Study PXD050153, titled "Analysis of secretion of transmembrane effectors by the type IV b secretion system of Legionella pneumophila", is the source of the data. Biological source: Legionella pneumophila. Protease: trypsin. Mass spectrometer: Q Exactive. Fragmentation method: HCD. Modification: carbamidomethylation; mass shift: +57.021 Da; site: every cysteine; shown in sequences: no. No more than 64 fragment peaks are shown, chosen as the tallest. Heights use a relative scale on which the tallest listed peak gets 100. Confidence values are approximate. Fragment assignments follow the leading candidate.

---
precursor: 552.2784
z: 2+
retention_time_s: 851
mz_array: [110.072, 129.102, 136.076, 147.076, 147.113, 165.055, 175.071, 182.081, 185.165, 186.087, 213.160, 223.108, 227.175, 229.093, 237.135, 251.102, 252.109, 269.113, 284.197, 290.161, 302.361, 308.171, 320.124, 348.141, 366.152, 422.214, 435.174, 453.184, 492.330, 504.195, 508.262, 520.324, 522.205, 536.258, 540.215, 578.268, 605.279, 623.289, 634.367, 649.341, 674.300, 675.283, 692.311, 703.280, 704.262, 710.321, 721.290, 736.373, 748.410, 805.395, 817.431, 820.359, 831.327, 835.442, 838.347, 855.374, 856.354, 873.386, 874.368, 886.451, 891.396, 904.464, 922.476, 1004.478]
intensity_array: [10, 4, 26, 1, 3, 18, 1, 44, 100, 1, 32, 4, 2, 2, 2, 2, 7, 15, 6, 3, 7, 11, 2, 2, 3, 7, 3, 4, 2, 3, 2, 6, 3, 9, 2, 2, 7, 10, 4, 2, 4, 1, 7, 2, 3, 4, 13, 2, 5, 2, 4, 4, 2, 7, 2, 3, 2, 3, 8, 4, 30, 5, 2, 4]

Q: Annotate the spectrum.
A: 110.072 = imm. H | 136.076 = imm. Y | 147.076 = internal SS-CO | 175.071 = internal SS | 182.081 = y1 | 185.165 = a2 | 213.160 = b2 | 229.093 = internal NN | 237.135 = internal VH | 251.102 = y2-H2O | 252.109 = internal HN | 269.113 = y2 | 284.197 = b3 | 308.171 = internal AVH | 366.152 = internal HNN | 422.214 = internal AVHN | 453.184 = internal HNNS | 492.330 = a5 | 520.324 = b5 | 634.367 = b6 | 703.280 = y6-H2O | 704.262 = y6-NH3 | 721.290 = y6 | 748.410 = b7 | 817.431 = b8-H2O | 820.359 = y7 | 835.442 = b8 | 873.386 = y8-H2O | 874.368 = y8-NH3 | 891.396 = y8 | 904.464 = b9-H2O | 922.476 = b9 | 1004.478 = y9

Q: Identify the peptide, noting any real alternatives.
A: VIAVHNNSSY (prob. 99%)

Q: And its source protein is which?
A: Protein tyrosine phosphatase (C3928_04755, A0A2S6F1M7), residues 133 to 142 (shared; other genes: 3).

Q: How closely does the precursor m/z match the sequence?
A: Error +1.4 ppm vs. calculated m/z 552.2776.

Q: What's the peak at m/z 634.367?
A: The ion at m/z 634.367 is b6, corresponding to the first 6 residues (VIAVHN), charge 1+.